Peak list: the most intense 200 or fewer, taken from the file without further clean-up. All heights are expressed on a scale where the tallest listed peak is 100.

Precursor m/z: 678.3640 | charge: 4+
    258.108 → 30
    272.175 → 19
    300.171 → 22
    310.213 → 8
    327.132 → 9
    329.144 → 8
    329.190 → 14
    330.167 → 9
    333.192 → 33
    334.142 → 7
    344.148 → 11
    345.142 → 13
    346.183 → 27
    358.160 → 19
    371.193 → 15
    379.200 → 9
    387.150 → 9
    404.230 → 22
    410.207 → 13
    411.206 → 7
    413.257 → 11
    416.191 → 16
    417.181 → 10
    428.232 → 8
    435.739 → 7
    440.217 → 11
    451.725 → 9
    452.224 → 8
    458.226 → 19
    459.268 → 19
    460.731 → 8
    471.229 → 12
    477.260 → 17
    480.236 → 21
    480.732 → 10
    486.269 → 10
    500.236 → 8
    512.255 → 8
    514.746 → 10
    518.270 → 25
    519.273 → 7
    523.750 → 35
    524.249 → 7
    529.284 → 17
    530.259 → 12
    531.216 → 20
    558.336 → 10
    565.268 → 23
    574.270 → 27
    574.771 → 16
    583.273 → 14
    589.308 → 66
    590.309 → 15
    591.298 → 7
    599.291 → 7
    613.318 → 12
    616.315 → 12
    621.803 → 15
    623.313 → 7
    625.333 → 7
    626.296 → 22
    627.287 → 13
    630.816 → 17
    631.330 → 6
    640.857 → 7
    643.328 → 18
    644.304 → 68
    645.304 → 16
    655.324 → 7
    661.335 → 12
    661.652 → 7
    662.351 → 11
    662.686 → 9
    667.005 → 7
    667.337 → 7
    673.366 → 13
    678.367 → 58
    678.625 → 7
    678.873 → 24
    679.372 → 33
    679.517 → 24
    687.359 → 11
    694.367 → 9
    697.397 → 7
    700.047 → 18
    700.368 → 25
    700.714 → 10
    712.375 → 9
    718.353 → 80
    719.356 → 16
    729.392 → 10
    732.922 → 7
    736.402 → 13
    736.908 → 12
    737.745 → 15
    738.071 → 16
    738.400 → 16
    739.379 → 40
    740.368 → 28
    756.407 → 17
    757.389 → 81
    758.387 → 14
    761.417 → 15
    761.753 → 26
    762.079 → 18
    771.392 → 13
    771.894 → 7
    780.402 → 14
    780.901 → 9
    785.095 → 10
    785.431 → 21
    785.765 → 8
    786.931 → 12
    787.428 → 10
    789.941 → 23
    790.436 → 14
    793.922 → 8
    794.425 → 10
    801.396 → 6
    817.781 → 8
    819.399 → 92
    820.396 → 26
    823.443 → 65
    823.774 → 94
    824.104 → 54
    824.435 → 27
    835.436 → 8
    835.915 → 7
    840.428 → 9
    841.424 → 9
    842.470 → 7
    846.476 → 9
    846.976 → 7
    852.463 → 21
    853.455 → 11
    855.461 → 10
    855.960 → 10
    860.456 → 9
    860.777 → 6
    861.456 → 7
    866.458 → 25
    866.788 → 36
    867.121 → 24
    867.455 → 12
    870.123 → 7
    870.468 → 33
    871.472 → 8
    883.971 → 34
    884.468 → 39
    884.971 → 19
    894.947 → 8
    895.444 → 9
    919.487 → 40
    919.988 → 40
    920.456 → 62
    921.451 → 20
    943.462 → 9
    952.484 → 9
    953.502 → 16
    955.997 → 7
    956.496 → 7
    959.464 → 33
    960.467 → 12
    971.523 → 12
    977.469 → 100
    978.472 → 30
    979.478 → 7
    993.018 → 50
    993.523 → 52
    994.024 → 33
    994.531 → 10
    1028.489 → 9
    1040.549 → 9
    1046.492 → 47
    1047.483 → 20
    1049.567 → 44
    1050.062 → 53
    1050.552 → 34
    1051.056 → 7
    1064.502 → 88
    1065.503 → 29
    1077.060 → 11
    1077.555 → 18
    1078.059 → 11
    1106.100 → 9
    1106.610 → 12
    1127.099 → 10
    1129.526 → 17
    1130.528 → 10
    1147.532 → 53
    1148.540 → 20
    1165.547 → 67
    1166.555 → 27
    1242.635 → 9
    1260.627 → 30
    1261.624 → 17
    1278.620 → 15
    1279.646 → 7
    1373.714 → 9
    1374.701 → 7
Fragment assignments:
ion	m/z
y4	346.183
y5	459.268
y6	558.336
y7	673.366
y14++	736.402
y15++	786.931
y16++	855.461
y17++	883.971
y19++	993.018
y19+++	662.351
y20++	1049.567
y20+++	700.047
y21++	1106.100
y21+++	737.745
y22+++	761.417
y23+++	785.095
y24+++	823.443
y25+++	866.458
b3	358.160
b5	500.236
b6	613.318
b17++	919.487
b20++	1077.060
y20-H2O++	1040.549
b16-NH3++	860.456
a3	330.167
precursor++++	678.367
internal DAA	258.108
internal DAAI	371.193
internal EDAA	387.150
y19+++ M+1	662.686
y14++ M+1	736.908
y22+++ M+1	761.753
y23+++ M+1	785.431
y23+++ M+2	785.765
y15++ M+1	787.428
y24+++ M+1	823.774
y24+++ M+2	824.104
y24+++ M+3	824.435
y16++ M+1	855.960
y25+++ M+1	866.788
y25+++ M+2	867.121
y25+++ M+3	867.455
y17++ M+1	884.468
y17++ M+2	884.971
b17++ M+1	919.988
y19++ M+1	993.523
y19++ M+2	994.024
y19++ M+3	994.531
y20++ M+1	1050.062
b20++ M+1	1077.555
b20++ M+2	1078.059
y21++ M+1	1106.610
Best candidate: LEDAAILFAGHTPRPFTTVDVLGGGR
Match probability: 0.99
Other possibilities: none
Mods: none
Monoisotopic mass: 2709.4238 Da
Precursor mass error: +1.1 ppm
Measured neutral mass: 2709.427 Da
Probably mixed in: INTQWLLTSGTTEANAWK, 3+, precursor 678.68. Ions: y2 333.192, y3 404.230, y4 518.270, y5 589.308, y6 718.353, b6 756.407, y7 819.399, y8 920.456, y9 977.469, y10 1064.502, y11 1165.547

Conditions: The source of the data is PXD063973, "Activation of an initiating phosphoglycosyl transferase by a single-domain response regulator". Taxon: Myxococcus xanthus DK 1622. The study asks how the phosphorylated single-domain response regulator EpsW activates exopolysaccharide biosynthesis in Myxococcus xanthus. It compares whole-cell proteomes of an epsW deletion mutant and wild type, and uses MiniTurbo proximity labelling (mTurbo-EpsW versus an sfGFP-mTurbo control) in wild type, difE and difD difG mutant backgrounds to find EpsW interaction partners. Sample details: strain: DK1622 background; material: cells. Digested with trypsin. The spectra come from Orbitrap Exploris 480, and fragmentation was by HCD.